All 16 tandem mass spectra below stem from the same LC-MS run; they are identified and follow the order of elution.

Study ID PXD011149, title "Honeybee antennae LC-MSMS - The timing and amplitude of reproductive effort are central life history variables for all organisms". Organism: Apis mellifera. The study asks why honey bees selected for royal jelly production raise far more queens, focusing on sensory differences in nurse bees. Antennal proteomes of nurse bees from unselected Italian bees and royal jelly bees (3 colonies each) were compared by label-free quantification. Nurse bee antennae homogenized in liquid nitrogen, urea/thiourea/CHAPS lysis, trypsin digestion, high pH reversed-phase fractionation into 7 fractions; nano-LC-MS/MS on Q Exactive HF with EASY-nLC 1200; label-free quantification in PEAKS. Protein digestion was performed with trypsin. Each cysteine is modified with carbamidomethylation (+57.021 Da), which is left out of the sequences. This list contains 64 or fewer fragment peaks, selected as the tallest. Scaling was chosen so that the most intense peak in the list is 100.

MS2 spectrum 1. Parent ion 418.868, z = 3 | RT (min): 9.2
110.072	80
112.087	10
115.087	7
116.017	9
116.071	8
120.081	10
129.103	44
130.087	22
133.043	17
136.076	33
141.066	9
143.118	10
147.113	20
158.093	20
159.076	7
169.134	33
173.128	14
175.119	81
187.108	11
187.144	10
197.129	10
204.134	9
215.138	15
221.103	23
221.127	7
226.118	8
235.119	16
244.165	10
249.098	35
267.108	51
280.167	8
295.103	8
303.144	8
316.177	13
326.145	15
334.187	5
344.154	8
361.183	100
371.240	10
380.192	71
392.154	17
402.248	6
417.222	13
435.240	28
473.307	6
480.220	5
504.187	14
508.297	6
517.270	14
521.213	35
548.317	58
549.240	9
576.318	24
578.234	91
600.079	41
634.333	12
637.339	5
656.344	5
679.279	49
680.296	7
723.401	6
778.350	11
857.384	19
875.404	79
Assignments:
175.119	y1+
361.183	y3+
521.213	y4+
578.234	y5+
679.279	y6+
778.350	y7+
875.404	y8+
380.192	b3+
576.318	b5+
158.093	y1-NH3+
344.154	y3-NH3+
504.187	y4-NH3+
215.138	a2+
548.317	a5+
141.066	int. TG-H2O
159.076	int. TG
169.134	int. PV-CO
197.129	int. PV
235.119	int. HP
249.098	int. EH-H2O
267.108	int. EH
334.187	int. HPV
110.072	imm H
112.087	imm R-NH3
133.043	imm C(cam)
Best candidate: LEHPVTGCGER (0.99)
Backbone bonds with an ion: 7 of 10

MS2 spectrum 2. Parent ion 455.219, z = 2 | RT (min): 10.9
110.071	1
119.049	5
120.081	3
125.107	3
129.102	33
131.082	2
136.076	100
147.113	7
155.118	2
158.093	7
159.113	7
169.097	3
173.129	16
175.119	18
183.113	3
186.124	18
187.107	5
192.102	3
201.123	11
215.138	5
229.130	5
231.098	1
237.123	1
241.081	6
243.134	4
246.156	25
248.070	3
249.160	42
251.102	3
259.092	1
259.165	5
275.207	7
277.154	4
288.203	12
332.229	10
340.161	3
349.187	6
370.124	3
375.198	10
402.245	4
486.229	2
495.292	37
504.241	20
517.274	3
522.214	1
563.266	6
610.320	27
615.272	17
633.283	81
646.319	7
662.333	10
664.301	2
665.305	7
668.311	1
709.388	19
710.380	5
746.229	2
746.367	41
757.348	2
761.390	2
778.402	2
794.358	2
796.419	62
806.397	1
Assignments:
175.119	y1+
246.156	y2+
375.198	y3+
504.241	y4+
633.283	y5+
746.367	y6+
277.154	b2+
158.093	y1-NH3+
229.130	y2-NH3+
486.229	y4-H2O+
615.272	y5-H2O+
249.160	a2+
215.138	int. LE-CO
231.098	int. EE-CO
241.081	int. EE-H2O
243.134	int. LE
259.092	int. EE
136.076	imm Y
Best candidate: YLEEEAR (0.99)
Backbone bonds with an ion: 6 of 6
Probable second peptide in the scan: LSVDYGKK (2+), giving y1+ 147.113, b2+ 201.123, y2+ 275.207, y3+ 332.229, y4+ 495.292, y5+ 610.320, y6+ 709.388, y7+ 796.419

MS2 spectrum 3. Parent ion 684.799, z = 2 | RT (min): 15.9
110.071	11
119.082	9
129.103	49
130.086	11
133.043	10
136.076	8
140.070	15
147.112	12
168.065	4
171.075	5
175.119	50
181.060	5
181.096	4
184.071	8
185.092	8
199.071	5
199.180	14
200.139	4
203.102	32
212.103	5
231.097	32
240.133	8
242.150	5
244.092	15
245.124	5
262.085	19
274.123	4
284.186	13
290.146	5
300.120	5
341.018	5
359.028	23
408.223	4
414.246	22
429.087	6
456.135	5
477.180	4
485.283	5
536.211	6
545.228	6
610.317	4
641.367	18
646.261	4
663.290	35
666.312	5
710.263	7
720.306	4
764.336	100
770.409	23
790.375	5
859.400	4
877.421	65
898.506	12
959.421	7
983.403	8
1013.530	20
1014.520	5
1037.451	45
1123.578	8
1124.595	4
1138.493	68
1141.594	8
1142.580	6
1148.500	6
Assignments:
175.119	y1+
290.146	y2+
663.290	y5+
764.336	y6+
877.421	y7+
1037.451	y8+
1138.493	y9+
231.097	b2+
646.261	y5-NH3+
203.102	a2+
262.085	int. TC
274.123	int. CL
133.043	imm C(cam)
Best candidate: TETCLTNCVDR (0.99)
Backbone bonds with an ion: 7 of 10

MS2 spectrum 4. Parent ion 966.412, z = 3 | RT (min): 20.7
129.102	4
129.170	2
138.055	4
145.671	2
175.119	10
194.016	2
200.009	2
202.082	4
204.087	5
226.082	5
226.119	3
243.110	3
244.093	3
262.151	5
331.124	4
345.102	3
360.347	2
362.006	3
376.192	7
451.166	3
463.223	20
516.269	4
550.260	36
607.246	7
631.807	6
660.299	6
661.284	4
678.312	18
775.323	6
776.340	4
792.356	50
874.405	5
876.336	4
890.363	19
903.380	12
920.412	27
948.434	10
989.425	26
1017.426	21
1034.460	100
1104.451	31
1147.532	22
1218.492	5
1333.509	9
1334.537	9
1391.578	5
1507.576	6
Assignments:
175.119	y1+
262.151	y2+
376.192	y3+
463.223	y4+
550.260	y5+
678.312	y6+
792.356	y7+
920.412	y8+
1034.460	y9+
1147.532	y10+
1391.578	y25++
607.246	b5+
890.363	b8+
989.425	b9+
1104.451	b10+
1218.492	b11+
1333.509	b12+
1507.576	b14+
660.299	y6-H2O+
661.284	y6-NH3+
775.323	y7-NH3+
903.380	y8-NH3+
1017.426	y9-NH3+
202.082	int. SN
226.082	int. NE-H2O
243.110	int. NQ
244.093	int. NE
331.124	int. SNE
345.102	int. DND
Best candidate: DDGYRGPEVDNDSSNEINQNQSSNSR (0.99)
Backbone bonds with an ion: 18 of 25

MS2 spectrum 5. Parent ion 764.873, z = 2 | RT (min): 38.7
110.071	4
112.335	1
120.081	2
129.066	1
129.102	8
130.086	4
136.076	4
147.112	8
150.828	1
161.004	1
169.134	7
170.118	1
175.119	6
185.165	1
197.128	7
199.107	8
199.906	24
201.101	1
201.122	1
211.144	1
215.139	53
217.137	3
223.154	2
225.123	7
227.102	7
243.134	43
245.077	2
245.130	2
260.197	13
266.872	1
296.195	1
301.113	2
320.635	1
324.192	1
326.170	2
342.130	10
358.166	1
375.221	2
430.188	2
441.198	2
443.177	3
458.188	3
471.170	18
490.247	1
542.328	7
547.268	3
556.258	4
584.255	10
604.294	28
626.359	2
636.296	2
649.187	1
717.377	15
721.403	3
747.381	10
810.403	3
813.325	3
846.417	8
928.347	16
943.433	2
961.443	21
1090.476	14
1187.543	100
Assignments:
147.112	y1+
260.197	y2+
375.221	y3+
490.247	y4+
547.268	y5+
604.294	y6+
717.377	y7+
846.417	y8+
961.443	y9+
1090.476	y10+
1187.543	y11+
243.134	b2+
129.102	y1-H2O+
130.086	y1-NH3+
943.433	y9-H2O+
225.123	b2-H2O+
324.192	b3-H2O+
215.139	a2+
169.134	int. VP-CO
197.128	int. VP
199.107	int. PE-CO
227.102	int. PE
245.077	int. ED
326.170	int. VPE
342.130	int. PED
441.198	int. VPED
471.170	int. PEDE
584.255	int. PEDEI
Best candidate: EIVPEDEIGGDDLK (0.99)
Backbone bonds with an ion: 12 of 13

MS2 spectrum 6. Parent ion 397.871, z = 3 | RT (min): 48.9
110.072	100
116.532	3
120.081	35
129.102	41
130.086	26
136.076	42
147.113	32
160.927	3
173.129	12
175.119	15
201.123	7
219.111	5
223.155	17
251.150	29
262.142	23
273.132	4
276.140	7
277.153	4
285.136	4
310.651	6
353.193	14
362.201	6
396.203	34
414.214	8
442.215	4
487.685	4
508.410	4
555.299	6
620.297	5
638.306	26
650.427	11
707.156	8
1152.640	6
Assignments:
147.113	y1+
251.150	b2+
414.214	b3+
276.140	b4++
638.306	b5+
129.102	y1-H2O+
130.086	y1-NH3+
396.203	b3-H2O+
620.297	b5-H2O+
310.651	b5-H2O++
223.155	a2+
173.129	int. SL-CO
201.123	int. SL
277.153	int. LY
110.072	imm H
136.076	imm Y
Best candidate: HLYHSLYMK (0.98)
Backbone bonds with an ion: 5 of 8

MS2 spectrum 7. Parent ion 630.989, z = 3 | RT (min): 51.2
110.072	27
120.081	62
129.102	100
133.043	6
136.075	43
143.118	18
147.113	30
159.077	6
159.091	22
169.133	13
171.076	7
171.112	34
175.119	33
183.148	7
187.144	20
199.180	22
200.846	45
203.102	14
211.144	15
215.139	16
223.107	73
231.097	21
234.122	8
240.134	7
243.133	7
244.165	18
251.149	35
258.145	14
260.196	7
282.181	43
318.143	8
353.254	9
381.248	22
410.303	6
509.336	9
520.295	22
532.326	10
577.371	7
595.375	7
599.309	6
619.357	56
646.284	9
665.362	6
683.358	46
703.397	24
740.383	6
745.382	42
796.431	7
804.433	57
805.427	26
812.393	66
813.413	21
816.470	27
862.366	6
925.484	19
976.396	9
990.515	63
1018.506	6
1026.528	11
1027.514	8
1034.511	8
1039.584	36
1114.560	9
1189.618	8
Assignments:
147.113	y1+
703.397	y6+
816.470	y7+
258.145	b2+
646.284	b5+
862.366	b7+
976.396	b8+
129.102	y1-H2O+
240.134	b2-H2O+
133.043	imm C(cam)
Best candidate: KEECVSENVLADIEKK (0.90)
Backbone bonds with an ion: 7 of 15

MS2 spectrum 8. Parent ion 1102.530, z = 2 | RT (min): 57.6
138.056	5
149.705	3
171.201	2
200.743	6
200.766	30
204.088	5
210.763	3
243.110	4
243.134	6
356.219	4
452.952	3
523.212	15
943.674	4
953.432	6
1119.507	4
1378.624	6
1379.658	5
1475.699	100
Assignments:
523.212	y4+
1475.699	y13+
243.134	b2+
356.219	b3+
243.110	int. NQ
Best candidate: EILMNQPPTQVTTLDCGMR (0.90)
Backbone bonds with an ion: 4 of 18

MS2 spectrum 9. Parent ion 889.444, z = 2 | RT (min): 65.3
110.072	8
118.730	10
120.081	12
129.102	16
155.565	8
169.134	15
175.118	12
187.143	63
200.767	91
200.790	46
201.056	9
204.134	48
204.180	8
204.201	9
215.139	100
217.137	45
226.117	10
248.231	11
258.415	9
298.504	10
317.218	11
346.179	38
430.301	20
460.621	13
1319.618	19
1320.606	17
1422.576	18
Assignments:
204.134	y2+
317.218	y3+
430.301	y4+
1319.618	y12+
215.139	b2+
346.179	b3+
129.102	y1-H2O+
187.143	a2+
Best candidate: TLMIGDNCNTDILLGK (0.90)
Backbone bonds with an ion: 6 of 15

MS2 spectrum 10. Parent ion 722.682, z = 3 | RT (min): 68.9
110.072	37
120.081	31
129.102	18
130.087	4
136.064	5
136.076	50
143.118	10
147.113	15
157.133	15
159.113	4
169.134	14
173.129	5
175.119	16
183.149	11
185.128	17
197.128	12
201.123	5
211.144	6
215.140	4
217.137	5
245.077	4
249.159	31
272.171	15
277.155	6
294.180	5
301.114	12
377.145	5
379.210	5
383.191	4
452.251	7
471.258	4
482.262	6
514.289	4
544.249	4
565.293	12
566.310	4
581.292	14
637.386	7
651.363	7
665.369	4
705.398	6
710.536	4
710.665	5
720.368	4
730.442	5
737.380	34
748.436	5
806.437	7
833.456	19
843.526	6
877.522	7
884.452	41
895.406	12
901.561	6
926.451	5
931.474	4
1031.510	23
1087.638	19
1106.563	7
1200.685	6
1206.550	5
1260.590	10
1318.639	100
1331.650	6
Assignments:
175.119	y1+
379.210	y3+
833.456	y7+
1106.563	y10+
1318.639	y12+
277.155	b2+
249.159	a2+
110.072	imm H
120.081	imm F
136.076	imm Y
Best candidate: LYESAFHPDTGDLQNVFGR (0.90)
Backbone bonds with an ion: 6 of 18

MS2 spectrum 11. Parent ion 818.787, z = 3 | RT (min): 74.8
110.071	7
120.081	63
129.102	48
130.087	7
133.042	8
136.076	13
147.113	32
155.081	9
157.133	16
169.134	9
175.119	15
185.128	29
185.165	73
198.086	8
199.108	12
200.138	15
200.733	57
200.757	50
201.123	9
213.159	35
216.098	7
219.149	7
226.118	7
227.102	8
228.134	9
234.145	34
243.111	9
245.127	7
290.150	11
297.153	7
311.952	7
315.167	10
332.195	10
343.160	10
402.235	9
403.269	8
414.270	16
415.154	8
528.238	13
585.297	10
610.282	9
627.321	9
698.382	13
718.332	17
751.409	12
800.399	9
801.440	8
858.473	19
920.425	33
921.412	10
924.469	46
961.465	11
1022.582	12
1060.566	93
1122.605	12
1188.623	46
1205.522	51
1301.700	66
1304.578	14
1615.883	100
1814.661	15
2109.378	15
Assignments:
147.113	y1+
234.145	y2+
1060.566	y9+
1188.623	y10+
1301.700	y11+
751.409	y13++
1615.883	y14+
213.159	b2+
627.321	b6+
129.102	y1-H2O+
130.087	y1-NH3+
610.282	b6-NH3+
185.165	a2+
198.086	int. NT-H2O
200.138	int. NL-CO
201.123	int. TV
216.098	int. NT
226.118	int. QP
228.134	int. NL
297.153	int. VNT-H2O
315.167	int. VNT
415.154	int. GDQN
120.081	imm F
Best candidate: VLGDQNLVNTVLQPRPSFELSK (0.90)
Backbone bonds with an ion: 9 of 21

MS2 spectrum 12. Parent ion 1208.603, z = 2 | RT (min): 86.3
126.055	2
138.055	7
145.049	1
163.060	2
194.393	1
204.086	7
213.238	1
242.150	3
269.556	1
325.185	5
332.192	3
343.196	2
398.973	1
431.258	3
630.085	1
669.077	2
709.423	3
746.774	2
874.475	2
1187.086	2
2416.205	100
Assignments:
332.192	y3+
431.258	y4+
874.475	y8+
242.150	b2+
343.196	b3+
325.185	b3-H2O+
2416.205	precursor+
Best candidate: IQTIENELDQTQEALMQVNAK (0.90)
Backbone bonds with an ion: 5 of 20

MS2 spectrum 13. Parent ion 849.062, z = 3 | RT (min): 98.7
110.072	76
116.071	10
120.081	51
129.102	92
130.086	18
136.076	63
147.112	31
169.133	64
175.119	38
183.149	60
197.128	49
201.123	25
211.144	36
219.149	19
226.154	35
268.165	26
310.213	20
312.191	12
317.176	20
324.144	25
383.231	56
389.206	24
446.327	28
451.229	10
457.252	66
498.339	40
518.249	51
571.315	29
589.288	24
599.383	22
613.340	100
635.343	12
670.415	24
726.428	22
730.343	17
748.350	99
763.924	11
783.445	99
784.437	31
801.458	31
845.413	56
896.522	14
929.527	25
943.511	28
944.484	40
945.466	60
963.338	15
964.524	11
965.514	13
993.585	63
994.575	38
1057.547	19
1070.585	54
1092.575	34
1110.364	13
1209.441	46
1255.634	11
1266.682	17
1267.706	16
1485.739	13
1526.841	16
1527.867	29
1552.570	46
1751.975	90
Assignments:
175.119	y1+
457.252	y4+
613.340	y6+
726.428	y7+
783.445	y8+
896.522	y9+
993.585	y10+
1209.441	b10+
1552.570	b13+
219.149	a2+
268.165	int. PLG
110.072	imm H
120.081	imm F
Best candidate: VFSFHDDDMDIDDPLGLGVGPQR (0.90)
Backbone bonds with an ion: 8 of 22

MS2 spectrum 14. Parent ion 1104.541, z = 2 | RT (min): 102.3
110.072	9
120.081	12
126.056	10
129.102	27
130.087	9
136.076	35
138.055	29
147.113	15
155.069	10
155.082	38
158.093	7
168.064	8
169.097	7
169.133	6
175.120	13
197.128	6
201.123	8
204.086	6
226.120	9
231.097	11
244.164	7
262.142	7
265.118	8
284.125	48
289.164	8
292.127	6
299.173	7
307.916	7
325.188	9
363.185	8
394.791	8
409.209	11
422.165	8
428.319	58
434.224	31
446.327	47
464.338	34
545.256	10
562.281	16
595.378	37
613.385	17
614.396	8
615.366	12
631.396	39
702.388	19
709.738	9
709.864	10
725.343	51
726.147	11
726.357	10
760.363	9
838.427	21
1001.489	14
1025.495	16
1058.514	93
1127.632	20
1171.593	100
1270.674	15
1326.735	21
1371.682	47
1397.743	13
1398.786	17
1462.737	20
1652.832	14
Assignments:
147.113	y1+
262.142	y2+
363.185	y3+
434.224	y4+
562.281	y5+
725.343	y6+
838.427	y7+
1001.489	y8+
1058.514	y9+
1171.593	y10+
1270.674	y11+
129.102	y1-H2O+
130.087	y1-NH3+
545.256	y5-NH3+
155.082	b2-H2O+
284.125	b3-H2O+
201.123	int. TV
231.097	int. TE
292.127	int. YQ
136.076	imm Y
Best candidate: ATEYSDGLTVLGYLYQATDK (0.99)
Backbone bonds with an ion: 11 of 19

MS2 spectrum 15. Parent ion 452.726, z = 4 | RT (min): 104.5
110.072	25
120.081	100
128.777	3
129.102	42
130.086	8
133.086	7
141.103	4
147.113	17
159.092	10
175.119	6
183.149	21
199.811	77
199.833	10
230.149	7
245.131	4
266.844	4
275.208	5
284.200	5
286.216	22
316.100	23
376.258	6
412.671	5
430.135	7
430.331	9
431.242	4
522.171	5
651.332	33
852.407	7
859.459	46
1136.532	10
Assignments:
147.113	y1+
275.208	y2+
376.258	y3+
852.407	y7+
1136.532	y9+
245.131	b2+
129.102	y1-H2O+
130.086	y1-NH3+
110.072	imm H
120.081	imm F
159.092	imm W
Best candidate: FPLWQHFTDEMTKK (0.90)
Backbone bonds with an ion: 6 of 13

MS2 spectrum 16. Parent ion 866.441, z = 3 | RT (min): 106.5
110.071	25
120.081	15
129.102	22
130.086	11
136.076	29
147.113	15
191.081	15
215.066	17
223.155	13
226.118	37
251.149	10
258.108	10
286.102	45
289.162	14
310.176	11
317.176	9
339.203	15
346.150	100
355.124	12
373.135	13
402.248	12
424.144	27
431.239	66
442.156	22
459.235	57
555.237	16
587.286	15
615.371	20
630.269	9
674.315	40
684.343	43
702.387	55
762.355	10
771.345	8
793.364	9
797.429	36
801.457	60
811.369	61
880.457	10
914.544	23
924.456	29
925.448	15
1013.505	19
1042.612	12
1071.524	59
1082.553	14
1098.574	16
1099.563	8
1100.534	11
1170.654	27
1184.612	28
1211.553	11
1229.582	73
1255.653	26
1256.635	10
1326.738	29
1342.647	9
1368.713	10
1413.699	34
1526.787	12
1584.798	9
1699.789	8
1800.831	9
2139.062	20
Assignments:
147.113	y1+
310.176	y2+
587.286	y4+
674.315	y5+
811.369	y6+
924.456	y7+
1071.524	y8+
1184.612	y9+
1255.653	y10+
1368.713	y11+
1584.798	y13+
2139.062	y18+
346.150	b3+
459.235	b4+
684.343	b6+
797.429	b7+
1013.505	b9+
1100.534	b10+
1229.582	b11+
1342.647	b12+
1413.699	b13+
1526.787	b14+
129.102	y1-H2O+
130.086	y1-NH3+
793.364	y6-H2O+
191.081	b2-H2O+
880.457	b8-H2O+
1211.553	b11-H2O+
431.239	a4+
223.155	int. HL-CO
226.118	int. PQ
251.149	int. HL
339.203	int. LPQ
110.071	imm H
120.081	imm F
136.076	imm Y
Best candidate: [-17.0265]-QPHLPQITDSELALFLHSNYYK (0.99)
Backbone bonds with an ion: 16 of 21